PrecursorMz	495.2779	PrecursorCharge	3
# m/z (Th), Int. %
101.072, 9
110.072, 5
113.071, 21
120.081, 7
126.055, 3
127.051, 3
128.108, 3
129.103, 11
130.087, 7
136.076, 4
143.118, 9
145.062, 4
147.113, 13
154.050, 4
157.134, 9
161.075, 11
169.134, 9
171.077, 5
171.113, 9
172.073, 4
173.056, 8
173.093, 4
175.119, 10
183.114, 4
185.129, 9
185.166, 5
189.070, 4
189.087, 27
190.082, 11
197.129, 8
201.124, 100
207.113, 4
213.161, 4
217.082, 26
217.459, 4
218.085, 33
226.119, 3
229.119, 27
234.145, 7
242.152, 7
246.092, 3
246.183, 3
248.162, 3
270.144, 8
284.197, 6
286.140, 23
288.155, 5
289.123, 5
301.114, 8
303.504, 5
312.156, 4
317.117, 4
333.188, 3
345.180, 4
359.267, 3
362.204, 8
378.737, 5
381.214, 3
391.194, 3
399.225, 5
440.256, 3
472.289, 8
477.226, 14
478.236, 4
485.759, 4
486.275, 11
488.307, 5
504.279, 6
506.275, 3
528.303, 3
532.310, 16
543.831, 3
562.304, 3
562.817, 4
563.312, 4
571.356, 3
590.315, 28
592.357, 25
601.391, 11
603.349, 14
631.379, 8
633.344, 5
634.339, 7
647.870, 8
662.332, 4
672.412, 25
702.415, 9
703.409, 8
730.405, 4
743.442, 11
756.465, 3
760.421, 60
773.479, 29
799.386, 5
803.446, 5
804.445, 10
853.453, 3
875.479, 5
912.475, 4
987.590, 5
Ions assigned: 101.072 [Q immonium], 129.103 [y1-H2O], 130.087 [y1-NH3], 145.062 [a2], 147.113 [y1], 173.056 [b2], 173.093 [y3-NH3^2], 234.145 [y2], 301.114 [b3], 345.180 [y3-NH3], 362.204 [y3], 532.310 [y5], 543.831 [y10^2], 592.357 [y11^2], 631.379 [y6], 647.870 [y12-NH3^2], 987.590 [y9]
Matches:
- DGQPVDKLVGLQSK	0.90
Mods: none | Formula: C64H110N18O22 | Calculated monoisotopic mass: 1482.8042 Da | Error: +5.2 ppm | Cleavages seen: 9 of 13 | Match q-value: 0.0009 | Order not shown by the fragments: D1-G2, D6-L8, G10-L11
Apparently also in the isolation window: GMGLIVLHSGHFSK/3 at m/z 494.94, with 189.070 [b2], 246.092 [b3], 381.214 [y3], 662.332 [y6], 799.386 [y7], 912.475 [y8]

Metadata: Biological source: Cohnella sp. Sample conditions: strain: 56 VKM B-36720; genome: JAZDQE000000000; material: culture supernatant (secretome); extract: in-gel tryptic digest. The sample was digested using trypsin. Mass spectrometer: Q Exactive HF. Fragmentation method: HCD.